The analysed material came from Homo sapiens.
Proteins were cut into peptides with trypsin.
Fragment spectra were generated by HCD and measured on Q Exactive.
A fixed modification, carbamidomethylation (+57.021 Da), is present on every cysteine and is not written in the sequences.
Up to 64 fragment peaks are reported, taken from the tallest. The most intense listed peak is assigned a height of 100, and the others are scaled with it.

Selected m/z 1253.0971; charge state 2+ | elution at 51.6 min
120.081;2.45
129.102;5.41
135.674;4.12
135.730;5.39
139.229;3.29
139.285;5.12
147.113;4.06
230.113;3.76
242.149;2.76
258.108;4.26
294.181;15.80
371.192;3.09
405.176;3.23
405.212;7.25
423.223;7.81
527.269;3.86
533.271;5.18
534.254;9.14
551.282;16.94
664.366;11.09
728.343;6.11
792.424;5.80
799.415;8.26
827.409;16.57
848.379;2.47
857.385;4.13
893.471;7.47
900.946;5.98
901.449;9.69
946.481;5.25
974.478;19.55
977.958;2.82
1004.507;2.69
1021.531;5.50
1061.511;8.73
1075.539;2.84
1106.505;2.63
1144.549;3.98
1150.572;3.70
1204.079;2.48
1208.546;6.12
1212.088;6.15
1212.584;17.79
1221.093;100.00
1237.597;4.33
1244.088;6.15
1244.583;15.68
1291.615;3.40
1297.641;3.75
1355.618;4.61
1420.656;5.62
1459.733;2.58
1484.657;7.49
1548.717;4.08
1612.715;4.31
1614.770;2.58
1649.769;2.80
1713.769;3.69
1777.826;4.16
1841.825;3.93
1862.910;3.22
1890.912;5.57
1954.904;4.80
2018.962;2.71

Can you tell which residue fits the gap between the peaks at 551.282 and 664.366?
Here the gap is 113.084, a match for leucine or isoleucine (L/I) with its residue mass of 113.084.

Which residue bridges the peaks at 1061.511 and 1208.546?
The gap comes to 147.035. The residue that fits is methionine (M) with oxidation, residue mass 147.035.

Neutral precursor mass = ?
Evaluating 2 × (m/z − 1.00728) gives 2504.180 Da.

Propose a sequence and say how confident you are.
1. RAGGANSNVFSM(ox)FEQTQIQEFK | near certain

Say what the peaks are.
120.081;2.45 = F immonium
129.102;5.41 = y1-H2O
135.674;4.12 = ?
135.730;5.39 = ?
139.229;3.29 = ?
139.285;5.12 = ?
147.113;4.06 = y1
230.113;3.76 = int QT
242.149;2.76 = int QI
258.108;4.26 = int EQ
294.181;15.80 = y2
371.192;3.09 = int IQE
405.176;3.23 = int FEQ
405.212;7.25 = y3-H2O
423.223;7.81 = y3
527.269;3.86 = b6
533.271;5.18 = y4-H2O
534.254;9.14 = y4-NH3
551.282;16.94 = y4
664.366;11.09 = y5
728.343;6.11 = b8
792.424;5.80 = y6
799.415;8.26 = a9
827.409;16.57 = b9
848.379;2.47 = b16-H2O²⁺
857.385;4.13 = b16²⁺
893.471;7.47 = y7
900.946;5.98 = ?
901.449;9.69 = ?
946.481;5.25 = a10
974.478;19.55 = b10
977.958;2.82 = b18²⁺
1004.507;2.69 = y8-NH3
1021.531;5.50 = y8
1061.511;8.73 = b11
1075.539;2.84 = ?
1106.505;2.63 = b20²⁺
1144.549;3.98 = b12-CH4SO
1150.572;3.70 = y9
1204.079;2.48 = ?
1208.546;6.12 = b12
1212.088;6.15 = ?
1212.584;17.79 = ?
1221.093;100.00 = prec-CH4SO²⁺
1237.597;4.33 = ?
1244.088;6.15 = prec-H2O²⁺
1244.583;15.68 = prec-NH3²⁺
1291.615;3.40 = b13-CH4SO
1297.641;3.75 = y10
1355.618;4.61 = b13
1420.656;5.62 = b14-CH4SO
1459.733;2.58 = ?
1484.657;7.49 = b14
1548.717;4.08 = b15-CH4SO
1612.715;4.31 = b15
1614.770;2.58 = y13-CH4SO
1649.769;2.80 = b16-CH4SO
1713.769;3.69 = b16
1777.826;4.16 = b17-CH4SO
1841.825;3.93 = b17
1862.910;3.22 = ?
1890.912;5.57 = b18-CH4SO
1954.904;4.80 = b18
2018.962;2.71 = b19-CH4SO

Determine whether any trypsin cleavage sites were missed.
n = 1; after R1.

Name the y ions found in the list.
y1, y2, y3, y4, y5, y6, y7, y8, y9 and y10.

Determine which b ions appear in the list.
b6, b8, b9, b10, b11, b12, b13, b14, b15, b16, b17, b18 and b20.